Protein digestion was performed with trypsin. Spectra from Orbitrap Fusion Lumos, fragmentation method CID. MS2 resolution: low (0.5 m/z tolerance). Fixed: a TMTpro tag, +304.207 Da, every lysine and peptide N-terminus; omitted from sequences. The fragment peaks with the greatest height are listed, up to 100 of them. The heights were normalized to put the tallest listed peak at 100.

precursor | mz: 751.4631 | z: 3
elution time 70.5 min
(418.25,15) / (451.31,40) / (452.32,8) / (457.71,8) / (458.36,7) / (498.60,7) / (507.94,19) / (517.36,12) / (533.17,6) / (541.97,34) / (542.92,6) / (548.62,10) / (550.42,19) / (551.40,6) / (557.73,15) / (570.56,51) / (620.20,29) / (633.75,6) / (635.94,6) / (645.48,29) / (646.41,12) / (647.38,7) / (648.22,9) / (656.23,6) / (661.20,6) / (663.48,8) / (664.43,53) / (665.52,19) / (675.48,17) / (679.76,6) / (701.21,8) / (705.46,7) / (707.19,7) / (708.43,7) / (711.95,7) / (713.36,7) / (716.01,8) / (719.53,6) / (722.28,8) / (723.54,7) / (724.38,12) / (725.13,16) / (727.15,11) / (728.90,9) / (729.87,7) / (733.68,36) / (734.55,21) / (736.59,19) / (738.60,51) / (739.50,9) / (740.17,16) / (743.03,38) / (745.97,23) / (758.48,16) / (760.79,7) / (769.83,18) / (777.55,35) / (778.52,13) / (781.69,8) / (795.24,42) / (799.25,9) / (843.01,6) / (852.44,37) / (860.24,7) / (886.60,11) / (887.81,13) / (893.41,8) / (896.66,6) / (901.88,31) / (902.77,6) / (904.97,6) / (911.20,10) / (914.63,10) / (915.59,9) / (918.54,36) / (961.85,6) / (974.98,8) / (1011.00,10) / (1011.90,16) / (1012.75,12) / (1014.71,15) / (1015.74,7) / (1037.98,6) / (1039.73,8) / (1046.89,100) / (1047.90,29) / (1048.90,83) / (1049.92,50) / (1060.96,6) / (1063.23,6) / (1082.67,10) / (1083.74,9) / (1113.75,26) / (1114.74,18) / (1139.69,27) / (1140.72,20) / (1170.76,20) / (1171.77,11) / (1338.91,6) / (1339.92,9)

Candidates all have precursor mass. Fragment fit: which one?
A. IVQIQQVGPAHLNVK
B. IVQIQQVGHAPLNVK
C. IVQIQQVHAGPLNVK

IVQIQQVGPAHLNVK (A). Ion matches (b and y): 25 for A, 22 for B and 20 for C.

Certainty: high, 99%
Interpreted peaks:
b1 418.25
y1 451.31
y1 M+1 452.32
b2 517.36
y7^2 541.97
b7-H2O^2 548.62
y2 550.42
y2 M+1 551.40
b7^2 557.73
y8^2 570.56
y9^2 620.20
b3 645.48
y3 664.43
y3 M+1 665.52
b11^2 738.60
b4 758.48
y4 777.55
y4 M+1 778.52
b12^2 795.24
b13^2 852.44
b5 886.60
y5-H2O 896.66
b14^2 901.88
y5 914.63
y14^2 918.54
b6 1014.71
b6 M+1 1015.74
y7 1082.67
y7 M+1 1083.74
b7 1113.75
b7 M+1 1114.74
y8 1139.69
y8 M+1 1140.72
b8 1170.76
b8 M+1 1171.77
b10 1338.91